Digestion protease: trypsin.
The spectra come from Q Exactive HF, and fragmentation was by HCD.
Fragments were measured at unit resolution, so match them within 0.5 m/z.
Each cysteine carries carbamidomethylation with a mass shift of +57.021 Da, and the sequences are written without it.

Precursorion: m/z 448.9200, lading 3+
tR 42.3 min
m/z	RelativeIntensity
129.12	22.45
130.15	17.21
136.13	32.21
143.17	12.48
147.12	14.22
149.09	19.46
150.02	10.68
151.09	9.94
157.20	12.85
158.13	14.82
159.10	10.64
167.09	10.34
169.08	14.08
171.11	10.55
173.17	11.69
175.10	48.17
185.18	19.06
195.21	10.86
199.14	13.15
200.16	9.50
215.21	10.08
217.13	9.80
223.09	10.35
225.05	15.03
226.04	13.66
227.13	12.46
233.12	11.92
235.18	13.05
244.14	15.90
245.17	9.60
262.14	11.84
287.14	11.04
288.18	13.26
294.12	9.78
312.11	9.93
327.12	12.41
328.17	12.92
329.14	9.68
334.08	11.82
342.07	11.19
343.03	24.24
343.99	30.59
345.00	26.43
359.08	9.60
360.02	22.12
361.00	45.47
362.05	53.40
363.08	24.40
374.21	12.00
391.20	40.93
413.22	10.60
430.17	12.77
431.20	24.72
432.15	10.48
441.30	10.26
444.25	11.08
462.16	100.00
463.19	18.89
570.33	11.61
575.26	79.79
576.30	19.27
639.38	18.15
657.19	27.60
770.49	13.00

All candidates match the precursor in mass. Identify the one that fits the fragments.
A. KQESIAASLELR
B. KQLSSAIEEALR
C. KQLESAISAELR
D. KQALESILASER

Candidate D. Count of matched b and y ions: 7 for A, 6 for B, 10 for C and 13 for D.

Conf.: 0.99
Identified fragments: y1 +R 175.10 | y3 +SE 391.20 | y4 +A 462.16 | y5 +L 575.26 | b2^2 +KQ 129.12 | b3 +A 328.17 | b4 +L 441.30 | b5 +E 570.33 | b7 +SI 770.49 | y2-NH3 287.14 | y4 iso1 463.19 | y5 iso1 576.30